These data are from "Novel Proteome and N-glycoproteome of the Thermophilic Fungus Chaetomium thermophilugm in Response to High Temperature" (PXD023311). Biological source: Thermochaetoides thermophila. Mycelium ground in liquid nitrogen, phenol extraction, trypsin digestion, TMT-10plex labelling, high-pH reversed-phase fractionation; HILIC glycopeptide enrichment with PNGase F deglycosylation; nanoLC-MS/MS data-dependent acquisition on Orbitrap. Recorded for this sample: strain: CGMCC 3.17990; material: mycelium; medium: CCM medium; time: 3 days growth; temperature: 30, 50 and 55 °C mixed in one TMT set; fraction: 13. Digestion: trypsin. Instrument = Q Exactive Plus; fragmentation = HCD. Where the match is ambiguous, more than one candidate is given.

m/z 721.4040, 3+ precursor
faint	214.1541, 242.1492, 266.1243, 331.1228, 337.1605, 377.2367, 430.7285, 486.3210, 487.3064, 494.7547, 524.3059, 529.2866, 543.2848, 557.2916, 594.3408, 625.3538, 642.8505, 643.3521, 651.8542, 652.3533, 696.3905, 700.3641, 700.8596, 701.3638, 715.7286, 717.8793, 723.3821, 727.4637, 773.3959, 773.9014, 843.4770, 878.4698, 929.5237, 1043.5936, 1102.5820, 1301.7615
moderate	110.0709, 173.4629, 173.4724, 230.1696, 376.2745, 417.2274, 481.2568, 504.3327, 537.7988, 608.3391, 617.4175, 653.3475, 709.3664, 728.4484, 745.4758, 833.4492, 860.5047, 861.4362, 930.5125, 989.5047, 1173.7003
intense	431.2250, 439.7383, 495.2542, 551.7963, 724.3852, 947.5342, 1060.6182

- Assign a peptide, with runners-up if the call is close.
  (+229.16)-FFEAHQIISDQLQK(+229.16) - confident, 99%

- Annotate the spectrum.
  110.07 = immonium H; 214.15 = internal-QI-CO; 230.17 = tag ion; 242.15 = internal-QI; 266.12 = internal-HQ; 331.12 = internal-SDQ; 337.16 = internal-AHQ; 376.27 = y1; 377.24 = b1; 431.23 = b5^2; 486.32 = y2-H2O; 487.31 = y2-NH3; 495.25 = b6^2; 504.33 = y2; 524.31 = b2; 543.28 = b7-NH3^2; 551.80 = b7^2; 608.34 = b8^2; 617.42 = y3; 625.35 = a3; 642.85 = b9-H2O^2; 643.35 = b9-H2O^2 M+1; 651.85 = b9^2; 652.35 = b9^2 M+1; 653.35 = b3; 696.39 = a4; 700.36 = b10-H2O^2; 700.86 = b10-NH3^2; 701.36 = b10-NH3^2 M+1; 709.37 = b10^2; 715.73 = parent-NH3^3; 724.39 = b4; 727.46 = y4-H2O; 728.45 = y4-NH3; 745.48 = y4; 773.40 = b11^2; 773.90 = b11^2 M+1; 833.45 = a5; 843.48 = y5-NH3; 860.50 = y5; 861.44 = b5; 929.52 = y6-H2O; 930.51 = y6-NH3; 947.53 = y6; 989.50 = b6; 1043.59 = y7-NH3; 1060.62 = y7; 1102.58 = b7; 1173.70 = y8; 1301.76 = y9

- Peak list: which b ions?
  b1, b2, b3, b4, b5, b6, b7, b8, b9, b10 and b11.

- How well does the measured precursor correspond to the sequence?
  The mass error is -1.6 ppm, as the calculated m/z is 721.4052.

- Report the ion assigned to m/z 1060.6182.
  mz=1060.6182; ion=y7; description=the last 7 residues (ISDQLQK), charge 1+

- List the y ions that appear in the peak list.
  y1, y2, y3, y4, y5, y6, y7, y8 and y9.